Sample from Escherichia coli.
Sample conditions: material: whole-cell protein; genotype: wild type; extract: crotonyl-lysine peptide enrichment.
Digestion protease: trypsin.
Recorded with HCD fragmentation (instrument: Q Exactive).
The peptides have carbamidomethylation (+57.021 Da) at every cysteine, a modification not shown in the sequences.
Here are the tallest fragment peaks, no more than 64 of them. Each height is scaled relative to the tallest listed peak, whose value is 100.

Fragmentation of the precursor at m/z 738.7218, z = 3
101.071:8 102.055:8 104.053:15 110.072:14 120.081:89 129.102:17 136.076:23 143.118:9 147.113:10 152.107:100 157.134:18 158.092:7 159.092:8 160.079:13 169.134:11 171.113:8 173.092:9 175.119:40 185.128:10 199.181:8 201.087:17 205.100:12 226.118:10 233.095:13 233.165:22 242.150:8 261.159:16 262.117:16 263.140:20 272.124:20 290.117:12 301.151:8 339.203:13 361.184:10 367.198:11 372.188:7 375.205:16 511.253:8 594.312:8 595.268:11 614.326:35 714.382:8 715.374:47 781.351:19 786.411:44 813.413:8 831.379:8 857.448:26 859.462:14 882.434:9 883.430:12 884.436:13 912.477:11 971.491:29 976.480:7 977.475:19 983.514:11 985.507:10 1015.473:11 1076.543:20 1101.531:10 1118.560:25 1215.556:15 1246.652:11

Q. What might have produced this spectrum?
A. EAAIQVSNVAIFNAATGK[Crotonyl]ADR
ID confidence: secure
Other candidates: n/a

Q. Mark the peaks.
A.
y1 +R 175.12
y3 +AD 361.18
y5 +GK[Crotonyl] 614.33
y6 +T 715.37
y7 +A 786.41
y8 +A 857.45
y9 +N 971.49
y10 +F 1118.56
b2 +EA 201.09
b3 +A 272.12
b8 813.41
b9 +V 912.48
b10 +A 983.51
y1-NH3 158.09
y10-NH3 1101.53
b4-H2O 367.20
a1 102.06
a2 173.09
internal VA-CO 143.12
internal AI-CO 157.13
internal VA 171.11
internal AI 185.13
internal IF-CO 233.17
internal IQ 242.15
internal IF 261.16
internal FN 262.12
internal VSN 301.15
internal SNVA 372.19
internal IFN 375.21
immonium Q 101.07
immonium F 120.08

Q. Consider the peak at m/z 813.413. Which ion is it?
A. m/z 813.413 is labelled b8, which refers to the first 8 residues (EAAIQVSN), charge 1+.

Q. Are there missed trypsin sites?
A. None were missed.

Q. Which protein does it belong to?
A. Large ribosomal subunit protein uL24 (rplX, P60625), residues 62 to 82.

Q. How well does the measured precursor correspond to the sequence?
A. Calculated m/z: 738.7220; error: -0.2 ppm.